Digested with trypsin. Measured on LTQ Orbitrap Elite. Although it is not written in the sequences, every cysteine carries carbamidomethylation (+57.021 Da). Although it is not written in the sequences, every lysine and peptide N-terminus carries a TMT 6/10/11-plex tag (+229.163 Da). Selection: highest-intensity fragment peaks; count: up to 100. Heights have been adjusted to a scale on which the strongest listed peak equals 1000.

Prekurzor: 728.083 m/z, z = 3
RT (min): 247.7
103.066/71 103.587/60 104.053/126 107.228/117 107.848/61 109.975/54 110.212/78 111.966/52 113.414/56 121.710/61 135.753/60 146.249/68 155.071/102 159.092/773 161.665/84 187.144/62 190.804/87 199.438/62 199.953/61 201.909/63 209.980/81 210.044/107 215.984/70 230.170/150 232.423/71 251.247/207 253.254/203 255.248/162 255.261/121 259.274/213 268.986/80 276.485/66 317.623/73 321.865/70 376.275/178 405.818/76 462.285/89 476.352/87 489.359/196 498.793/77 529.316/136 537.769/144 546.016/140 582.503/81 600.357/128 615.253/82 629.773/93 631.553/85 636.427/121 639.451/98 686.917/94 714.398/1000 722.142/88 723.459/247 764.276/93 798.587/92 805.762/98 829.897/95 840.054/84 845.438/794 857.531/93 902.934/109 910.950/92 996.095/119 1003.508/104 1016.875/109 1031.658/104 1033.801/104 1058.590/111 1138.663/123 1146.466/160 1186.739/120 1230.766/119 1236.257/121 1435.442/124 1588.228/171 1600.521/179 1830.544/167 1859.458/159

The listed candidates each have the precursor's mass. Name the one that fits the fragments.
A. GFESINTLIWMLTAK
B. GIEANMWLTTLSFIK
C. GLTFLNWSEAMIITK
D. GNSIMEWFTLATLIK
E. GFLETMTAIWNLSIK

Which one? B, GIEANMWLTTLSFIK.

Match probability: 90%
Fragment ions:
y(1) +K 376.275
y(2) +I 489.359
y(3) +F 636.427
y(4) +S 723.459
b(3) +GIE 529.316
b(4) +A 600.357
b(5) +N 714.398
b(6) +M 845.438
M immonium 104.053
W immonium 159.092
intact tag 230.170